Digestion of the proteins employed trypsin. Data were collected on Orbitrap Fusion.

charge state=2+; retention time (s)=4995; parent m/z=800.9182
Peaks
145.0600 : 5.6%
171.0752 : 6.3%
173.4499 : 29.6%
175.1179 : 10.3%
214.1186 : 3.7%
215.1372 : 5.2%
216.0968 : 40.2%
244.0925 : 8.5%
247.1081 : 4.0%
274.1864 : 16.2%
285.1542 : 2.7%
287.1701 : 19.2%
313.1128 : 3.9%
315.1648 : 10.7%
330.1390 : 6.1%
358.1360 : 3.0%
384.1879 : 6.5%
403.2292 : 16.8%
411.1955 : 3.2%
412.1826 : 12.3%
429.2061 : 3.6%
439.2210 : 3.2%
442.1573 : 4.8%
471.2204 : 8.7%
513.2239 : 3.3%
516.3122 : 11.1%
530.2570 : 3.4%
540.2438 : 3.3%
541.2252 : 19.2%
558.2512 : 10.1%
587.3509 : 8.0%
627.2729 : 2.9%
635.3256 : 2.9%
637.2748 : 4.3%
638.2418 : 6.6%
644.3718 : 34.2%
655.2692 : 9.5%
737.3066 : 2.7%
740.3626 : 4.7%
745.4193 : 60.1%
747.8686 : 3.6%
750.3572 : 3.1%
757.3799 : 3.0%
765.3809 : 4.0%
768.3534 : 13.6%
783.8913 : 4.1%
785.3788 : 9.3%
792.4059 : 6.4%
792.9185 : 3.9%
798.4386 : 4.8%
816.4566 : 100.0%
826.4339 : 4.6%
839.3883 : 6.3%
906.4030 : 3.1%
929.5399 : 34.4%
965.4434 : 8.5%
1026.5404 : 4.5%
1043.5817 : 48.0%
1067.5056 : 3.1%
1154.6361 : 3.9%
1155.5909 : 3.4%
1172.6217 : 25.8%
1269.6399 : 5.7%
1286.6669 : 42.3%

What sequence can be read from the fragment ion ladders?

For precursor m/z 800.9182 and charge 2+: neutral mass 1599.822 Da.

In the y series, reading runs from the C-terminus and begins at water plus a proton (19.018):
y1 175.1179: +156.1001 = R
y2 274.1864: +99.0685 = V
y3 403.2292: +129.0428 = E
y4 516.3122: +113.0830 = L/I
y5 587.3509: +71.0387 = A
y6 644.3718: +57.0209 = G
y7 745.4193: +101.0475 = T
y8 816.4566: +71.0373 = A
y9 929.5399: +113.0833 = L/I
y10 1043.5817: +114.0418 = N
y11 1172.6217: +129.0400 = E
y12 1286.6669: +114.0452 = N
From the last y ion to the intact peptide (MH+): 314.16 = a gap, perhaps K + W

The b ions, taken from the N-terminus, build up from a proton (1.007):
b2 145.0600: +144.0527 = a gap, perhaps G + S
b3 216.0968: +71.0368 = A
b4 315.1648: +99.0680 = V
b5 429.2061: +114.0413 = N
b6 558.2512: +129.0451 = E
b8 785.3788: +227.1276 = a gap, perhaps A + R, or L/I + N, or Q + V

That gives [144.0527]AVNENLATGALEVR; these steps do not settle the rest. Leu and Ile weigh the same, so both are written L.

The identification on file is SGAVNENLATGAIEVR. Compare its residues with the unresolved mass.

144.0527: SG, 144.053 by calculation
Total: 1599.822 Da calculated, 1599.822 Da from the precursor.

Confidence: 99%
Fragment assignments:
816.4566  y8
745.4193  y7
1043.5817  y10
1286.6669  y12
216.0968  b3
929.5399  y9
644.3718  y6
1172.6217  y11
287.1701  a4
541.2252  b6-NH3
403.2292  y3
274.1864  y2
768.3534  b8-NH3
412.1826  b5-NH3
516.3122  y4
315.1648  b4
175.1179  y1
558.2512  b6
655.2692  b7-NH3
785.3788  b8
471.2204  internal NENL
244.0925  internal NE
587.3509  y5
792.4059  prec-NH3++
839.3883  b9-NH3
1269.6399  y12-NH3
145.0600  b2
798.4386  y8-H2O
214.1186  internal VN
429.2061  b5
530.2570  a6
1155.5909  y11-NH3
540.2438  b6-H2O
411.1955  b5-H2O
1067.5056  b12-H2O
757.3799  a8
358.1360  internal NEN
635.3256  y12-NH3++
285.1542  internal AVN